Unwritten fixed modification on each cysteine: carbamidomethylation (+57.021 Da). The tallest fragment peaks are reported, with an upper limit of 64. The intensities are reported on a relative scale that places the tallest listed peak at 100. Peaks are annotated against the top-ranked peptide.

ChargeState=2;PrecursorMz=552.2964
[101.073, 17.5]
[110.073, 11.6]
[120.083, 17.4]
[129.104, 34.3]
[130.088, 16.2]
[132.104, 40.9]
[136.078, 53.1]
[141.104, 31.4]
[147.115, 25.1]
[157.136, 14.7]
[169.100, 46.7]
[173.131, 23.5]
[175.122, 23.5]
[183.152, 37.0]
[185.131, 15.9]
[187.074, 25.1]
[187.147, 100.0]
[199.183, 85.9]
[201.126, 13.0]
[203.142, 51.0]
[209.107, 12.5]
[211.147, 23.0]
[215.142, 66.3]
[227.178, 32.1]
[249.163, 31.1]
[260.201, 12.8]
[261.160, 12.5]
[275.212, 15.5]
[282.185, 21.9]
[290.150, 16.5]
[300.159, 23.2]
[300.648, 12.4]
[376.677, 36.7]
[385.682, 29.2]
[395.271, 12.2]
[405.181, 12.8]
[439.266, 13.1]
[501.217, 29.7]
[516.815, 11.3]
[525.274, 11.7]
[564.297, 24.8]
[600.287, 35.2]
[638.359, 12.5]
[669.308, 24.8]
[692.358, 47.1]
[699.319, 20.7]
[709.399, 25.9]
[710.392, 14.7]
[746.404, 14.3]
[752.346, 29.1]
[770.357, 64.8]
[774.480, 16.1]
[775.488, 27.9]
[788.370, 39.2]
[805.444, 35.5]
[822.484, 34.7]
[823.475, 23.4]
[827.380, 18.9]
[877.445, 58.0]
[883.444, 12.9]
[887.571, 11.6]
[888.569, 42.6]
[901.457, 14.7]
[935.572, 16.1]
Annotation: 132.104 -> y1 +L | 203.142 -> y2 +A | 209.107 -> b2 +HA | 501.217 -> b4 +EY | 600.287 -> b5 +V | 300.648 -> b5^2+ | 788.370 -> b7 +ST | 901.457 -> b8 +L | 185.131 -> y2-H2O | 669.308 -> b6-H2O | 770.357 -> b7-H2O | 385.682 -> b7-H2O^2+ | 883.444 -> b8-H2O | 110.073 -> immonium H | 136.078 -> immonium Y
Best match: HAEYVSTLAL
Probability: 0.99
Lower-ranked matches: -
Modified residues: none | Theoretical neutral mass: 1102.5659 Da | Bond coverage: 6 of 9 | Precursor neutral mass: 1102.578 Da | Stretches of unproven order: H1-A2, E3-Y4, S6-T7

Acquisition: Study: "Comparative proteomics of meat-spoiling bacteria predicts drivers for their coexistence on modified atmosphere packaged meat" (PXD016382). Experimental condition: material: bacterial cells; medium: meat simulation medium; time: exponential growth phase. Proteins were digested with trypsin. The instrument in this experiment was Q Exactive HF-X; ions were fragmented by HCD.